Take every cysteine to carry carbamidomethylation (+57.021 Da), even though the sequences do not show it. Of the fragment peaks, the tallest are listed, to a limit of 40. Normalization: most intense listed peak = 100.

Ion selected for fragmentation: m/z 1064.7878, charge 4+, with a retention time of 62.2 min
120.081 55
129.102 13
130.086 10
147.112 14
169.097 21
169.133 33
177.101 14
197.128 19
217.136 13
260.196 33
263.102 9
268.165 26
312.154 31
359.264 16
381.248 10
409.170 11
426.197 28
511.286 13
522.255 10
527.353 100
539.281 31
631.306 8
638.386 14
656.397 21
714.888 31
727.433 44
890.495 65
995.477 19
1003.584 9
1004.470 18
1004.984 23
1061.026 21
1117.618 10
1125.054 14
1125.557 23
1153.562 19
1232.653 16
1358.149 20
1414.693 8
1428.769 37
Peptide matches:
1. MLSVAGADHIITM[Oxidation]DLHASQIQGFFDIPVDNLYAEPAVLK, likely, 70%
2. M[Oxidation]LSVAGADHIITMDLHASQIQGFFDIPVDNLYAEPAVLK, long shot, 15%
The peaks do not settle the modification site.
Observed mass: 4255.122 Da
Assignments under the best match: y5 527.353, y8 890.495, Imm-F 120.081, y7 727.433, y13 1428.769, y2 260.196, internal PV-CO 169.133, internal PVD 312.154, internal PVDNL 539.281, y13++ 714.888, internal PVDN 426.197, internal PAV 268.165, b21++ iso1 1125.557, internal PA 169.097, y6 656.397, b20++ 1061.026, b25++ 1358.149, b19-H2O++ 995.477, internal PV 197.128, b22++ 1153.562, y3 359.264, y11 1232.653, y6-H2O 638.386, b21++ 1125.054, y1 147.112, y1-H2O 129.102, a2 217.136, internal PAVL 381.248, y1-NH3 130.086, y10 1117.618, y9 1003.584, internal FD 263.102, b26++ 1414.693

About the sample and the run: Source organism: Homo sapiens. Precursors were fragmented using HCD.